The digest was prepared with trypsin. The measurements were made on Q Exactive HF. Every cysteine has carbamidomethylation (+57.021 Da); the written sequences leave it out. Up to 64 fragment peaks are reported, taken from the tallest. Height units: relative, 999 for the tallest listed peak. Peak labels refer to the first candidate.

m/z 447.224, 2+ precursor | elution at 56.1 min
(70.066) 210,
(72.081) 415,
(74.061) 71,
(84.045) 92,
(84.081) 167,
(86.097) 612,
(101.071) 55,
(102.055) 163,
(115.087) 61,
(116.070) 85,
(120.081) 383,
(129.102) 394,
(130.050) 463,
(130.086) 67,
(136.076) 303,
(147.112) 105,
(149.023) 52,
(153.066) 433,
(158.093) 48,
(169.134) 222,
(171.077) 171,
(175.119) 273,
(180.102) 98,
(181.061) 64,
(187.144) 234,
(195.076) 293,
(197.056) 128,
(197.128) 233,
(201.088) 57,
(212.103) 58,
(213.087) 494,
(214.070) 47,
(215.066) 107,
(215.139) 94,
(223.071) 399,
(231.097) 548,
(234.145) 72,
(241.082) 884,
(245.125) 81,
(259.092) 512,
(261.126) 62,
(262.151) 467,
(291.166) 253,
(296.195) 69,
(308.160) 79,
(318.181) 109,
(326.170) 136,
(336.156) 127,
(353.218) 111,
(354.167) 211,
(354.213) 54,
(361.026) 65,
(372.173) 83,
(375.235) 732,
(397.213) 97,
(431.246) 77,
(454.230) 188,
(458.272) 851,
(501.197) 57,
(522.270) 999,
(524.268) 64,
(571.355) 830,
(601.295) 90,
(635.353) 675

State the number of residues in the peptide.
7 residues in total.

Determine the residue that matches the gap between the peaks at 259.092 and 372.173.
Measured gap 113.081 versus residue mass 113.084: a match to leucine or isoleucine (L/I).

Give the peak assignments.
{"immonium P": 70.066, "immonium E-18": 84.045, "immonium L/I": 86.097, "a1": 102.055, "immonium Y": 136.076, "y1-17": 158.093, "y1": 175.119, "a2": 231.097, "b2-18": 241.082, "y2-17": 245.125, "b2": 259.092, "y2": 262.151, "y5^2": 318.181, "b3-18": 354.167, "b3": 372.173, "y4": 522.270, "y5": 635.353}

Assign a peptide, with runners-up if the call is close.
EELPYSR
Confidence: high
Next best: none